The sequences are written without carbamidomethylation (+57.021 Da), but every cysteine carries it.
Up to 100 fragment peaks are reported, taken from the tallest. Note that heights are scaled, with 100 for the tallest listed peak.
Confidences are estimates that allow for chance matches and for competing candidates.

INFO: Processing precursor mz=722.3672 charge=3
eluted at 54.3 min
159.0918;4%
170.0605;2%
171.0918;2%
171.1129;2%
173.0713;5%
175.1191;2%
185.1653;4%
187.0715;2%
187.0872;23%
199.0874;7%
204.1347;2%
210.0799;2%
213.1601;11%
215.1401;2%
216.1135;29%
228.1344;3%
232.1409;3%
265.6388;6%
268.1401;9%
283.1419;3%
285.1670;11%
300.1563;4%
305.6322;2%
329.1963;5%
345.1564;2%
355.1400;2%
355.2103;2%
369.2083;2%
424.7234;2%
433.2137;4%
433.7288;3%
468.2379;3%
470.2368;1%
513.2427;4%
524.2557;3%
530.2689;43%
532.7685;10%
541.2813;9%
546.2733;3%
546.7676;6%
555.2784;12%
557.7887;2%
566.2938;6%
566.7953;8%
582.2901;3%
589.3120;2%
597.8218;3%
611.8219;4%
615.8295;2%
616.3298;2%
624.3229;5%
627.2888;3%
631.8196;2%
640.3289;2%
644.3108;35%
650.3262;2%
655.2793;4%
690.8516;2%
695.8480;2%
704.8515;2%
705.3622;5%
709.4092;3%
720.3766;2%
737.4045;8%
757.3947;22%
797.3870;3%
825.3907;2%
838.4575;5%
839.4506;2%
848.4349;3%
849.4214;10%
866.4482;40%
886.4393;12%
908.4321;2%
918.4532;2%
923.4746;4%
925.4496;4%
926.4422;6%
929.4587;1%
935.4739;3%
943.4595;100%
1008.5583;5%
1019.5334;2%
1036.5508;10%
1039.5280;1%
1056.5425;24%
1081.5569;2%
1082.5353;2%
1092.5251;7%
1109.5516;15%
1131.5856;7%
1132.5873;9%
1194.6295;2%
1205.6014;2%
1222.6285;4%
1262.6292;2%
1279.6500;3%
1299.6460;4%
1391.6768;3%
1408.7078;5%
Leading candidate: unknown
Measured neutral mass: 2164.080 Da

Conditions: The sample was obtained from Mus musculus. Proteins were subjected to digestion with trypsin. MS/MS on Q Exactive HF, fragmentation by HCD.